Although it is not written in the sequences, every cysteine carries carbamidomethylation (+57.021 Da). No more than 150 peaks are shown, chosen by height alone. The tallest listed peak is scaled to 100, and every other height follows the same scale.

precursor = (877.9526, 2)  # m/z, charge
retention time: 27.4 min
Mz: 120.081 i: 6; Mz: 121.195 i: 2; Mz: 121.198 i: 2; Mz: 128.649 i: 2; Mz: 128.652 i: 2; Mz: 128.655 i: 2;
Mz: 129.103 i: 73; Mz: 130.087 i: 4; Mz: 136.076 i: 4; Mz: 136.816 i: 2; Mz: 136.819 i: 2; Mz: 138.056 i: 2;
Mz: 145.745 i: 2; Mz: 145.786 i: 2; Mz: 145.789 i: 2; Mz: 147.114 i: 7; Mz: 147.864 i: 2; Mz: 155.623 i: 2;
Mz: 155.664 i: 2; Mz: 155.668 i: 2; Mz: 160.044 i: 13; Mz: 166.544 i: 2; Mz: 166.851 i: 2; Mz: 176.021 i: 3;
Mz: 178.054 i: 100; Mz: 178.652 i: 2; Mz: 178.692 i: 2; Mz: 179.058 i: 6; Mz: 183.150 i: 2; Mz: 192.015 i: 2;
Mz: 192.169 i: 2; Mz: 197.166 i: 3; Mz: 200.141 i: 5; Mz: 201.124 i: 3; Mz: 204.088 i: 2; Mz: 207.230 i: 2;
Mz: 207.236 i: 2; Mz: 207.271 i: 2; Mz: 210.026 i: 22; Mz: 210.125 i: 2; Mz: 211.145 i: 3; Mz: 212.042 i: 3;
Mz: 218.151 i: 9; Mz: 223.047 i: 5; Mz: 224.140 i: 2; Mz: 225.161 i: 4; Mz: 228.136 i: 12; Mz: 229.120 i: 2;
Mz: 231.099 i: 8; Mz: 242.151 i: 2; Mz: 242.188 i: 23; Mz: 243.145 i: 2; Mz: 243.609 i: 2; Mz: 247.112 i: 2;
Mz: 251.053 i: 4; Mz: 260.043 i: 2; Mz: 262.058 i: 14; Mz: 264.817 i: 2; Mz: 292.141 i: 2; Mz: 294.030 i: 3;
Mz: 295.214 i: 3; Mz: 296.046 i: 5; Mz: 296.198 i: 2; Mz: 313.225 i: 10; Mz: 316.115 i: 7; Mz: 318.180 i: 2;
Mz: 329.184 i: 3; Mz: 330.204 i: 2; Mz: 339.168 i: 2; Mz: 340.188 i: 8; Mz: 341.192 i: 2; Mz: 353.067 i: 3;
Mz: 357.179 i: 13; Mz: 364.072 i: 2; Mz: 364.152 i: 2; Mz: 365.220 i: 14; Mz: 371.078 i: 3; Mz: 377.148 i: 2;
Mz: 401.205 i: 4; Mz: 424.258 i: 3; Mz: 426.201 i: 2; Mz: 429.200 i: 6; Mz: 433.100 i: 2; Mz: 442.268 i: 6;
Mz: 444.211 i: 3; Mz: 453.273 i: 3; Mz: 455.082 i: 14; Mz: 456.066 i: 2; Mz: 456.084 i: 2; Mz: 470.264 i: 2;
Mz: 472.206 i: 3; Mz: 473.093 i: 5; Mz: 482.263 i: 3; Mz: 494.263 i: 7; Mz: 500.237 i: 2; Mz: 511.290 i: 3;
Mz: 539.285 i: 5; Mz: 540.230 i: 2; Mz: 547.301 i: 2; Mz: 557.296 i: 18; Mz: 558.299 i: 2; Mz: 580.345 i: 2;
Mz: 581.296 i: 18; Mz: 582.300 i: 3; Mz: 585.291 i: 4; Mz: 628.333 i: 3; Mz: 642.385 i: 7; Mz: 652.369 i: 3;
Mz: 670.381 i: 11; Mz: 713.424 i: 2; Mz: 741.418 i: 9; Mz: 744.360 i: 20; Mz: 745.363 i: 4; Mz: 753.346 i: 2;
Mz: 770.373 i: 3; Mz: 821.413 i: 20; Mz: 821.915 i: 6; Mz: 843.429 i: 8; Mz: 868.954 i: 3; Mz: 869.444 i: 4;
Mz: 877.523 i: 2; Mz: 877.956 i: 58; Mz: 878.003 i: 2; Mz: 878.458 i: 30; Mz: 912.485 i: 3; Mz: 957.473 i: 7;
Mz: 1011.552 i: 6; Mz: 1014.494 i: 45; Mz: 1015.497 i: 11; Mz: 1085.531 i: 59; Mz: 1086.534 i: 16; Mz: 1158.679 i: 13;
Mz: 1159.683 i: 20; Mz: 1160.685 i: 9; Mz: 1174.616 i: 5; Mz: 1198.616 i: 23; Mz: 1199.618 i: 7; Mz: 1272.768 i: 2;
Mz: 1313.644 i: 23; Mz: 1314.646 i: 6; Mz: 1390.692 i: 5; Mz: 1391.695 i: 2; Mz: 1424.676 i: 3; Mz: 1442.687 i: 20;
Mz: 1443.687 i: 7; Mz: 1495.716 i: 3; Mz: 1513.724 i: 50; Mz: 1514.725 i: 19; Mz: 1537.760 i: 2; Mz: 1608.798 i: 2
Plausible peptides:
  LKAEDIAGNVYSEFAK, almost certain, 99%
Calculated mass: 1753.8887 Da | Error: +1.1 ppm | Intensity explained: 65% | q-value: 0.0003
Fragment assignments: 147.114 is y1+; 218.151 is y2+; 365.220 is y3+; 494.263 is y4+; 581.296 is y5+; 744.360 is y6+; 843.429 is y7+; 957.473 is y8+; 1014.494 is y9+; 1085.531 is y10+; 1198.616 is y11+; 1313.644 is y12+; 1442.687 is y13+; 1513.724 is y14+; 821.413 is y15++; 242.188 is b2+; 313.225 is b3+; 442.268 is b4+; 557.296 is b5+; 670.381 is b6+; 741.418 is b7+; 912.485 is b9+; 1011.552 is b10+; 1174.616 is b11+; 1390.692 is b13+; 1537.760 is b14+; 1608.798 is b15+; 129.103 is y1-H2O+; 130.087 is y1-NH3+; 200.141 is y2-H2O+; 201.124 is y2-NH3+; 1424.676 is y13-H2O+; 1495.716 is y14-H2O+; 225.161 is b2-NH3+; 295.214 is b3-H2O+; 296.198 is b3-NH3+; 424.258 is b4-H2O+; 539.285 is b5-H2O+; 652.369 is b6-H2O+; 642.385 is a6+; 713.424 is a7+; 868.954 is precursor-H2O++; 869.444 is precursor-NH3++; 877.956 is precursor++; 229.120 is int(DI); 242.151 is int(IAG); 316.115 is int(AED); 329.184 is int(KAE); 357.179 is int(DIAG); 364.152 is int(SEF); 429.200 is int(AEDI); 444.211 is int(KAED); 120.081 is immonium F; 136.076 is immonium Y; 558.299 is b5+ M+1; 582.300 is y5+ M+1; 745.363 is y6+ M+1; 821.915 is y15++ M+1; 878.458 is precursor++ M+1; 1015.497 is y9+ M+1; 1086.534 is y10+ M+1; 1199.618 is y11+ M+1; 1314.646 is y12+ M+1; 1391.695 is b13+ M+1; 1443.687 is y13+ M+1; 1514.725 is y14+ M+1

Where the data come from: Species of origin: Candidatus Kuenenia stuttgartensis. Recorded for this sample: run type: fraction series; strain: CSTR1; material: cell extract; extract: size exclusion fraction F3 (0.5 mL); fraction: F3. The protease used was trypsin. Which instrument and fragmentation? Orbitrap Fusion and HCD.